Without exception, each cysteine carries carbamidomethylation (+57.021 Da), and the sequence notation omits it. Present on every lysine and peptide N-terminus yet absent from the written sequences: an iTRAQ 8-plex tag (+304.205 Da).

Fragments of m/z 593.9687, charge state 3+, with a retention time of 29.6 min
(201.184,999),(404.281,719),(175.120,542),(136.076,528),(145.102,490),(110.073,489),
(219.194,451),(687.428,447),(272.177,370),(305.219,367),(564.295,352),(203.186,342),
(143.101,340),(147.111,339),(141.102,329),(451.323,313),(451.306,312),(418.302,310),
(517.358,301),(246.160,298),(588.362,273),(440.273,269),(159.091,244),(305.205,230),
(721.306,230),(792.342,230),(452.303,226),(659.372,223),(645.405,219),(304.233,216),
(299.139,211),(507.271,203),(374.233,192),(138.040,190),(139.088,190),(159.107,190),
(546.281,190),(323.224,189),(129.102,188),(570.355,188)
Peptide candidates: {"VPSVVAMAGMN[Deamidated]GDAR": "75%"}
Measured neutral mass: 1778.884 Da
Peak assignments:
mz,ion
404.281,b1
175.120,y1
687.428,b4
246.160,y2
588.362,b3
721.306,y7
792.342,y8
570.355,b3-H2O

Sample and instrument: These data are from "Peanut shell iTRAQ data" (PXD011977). The material is from Arachis hypogaea. The sample: run type: fraction series; material: shell; extract: high-pH reversed-phase peptide fraction; itraq channels: mixed treatment conditions. The peptides result from digestion with trypsin. Tandem mass spectra were obtained on TripleTOF 5600.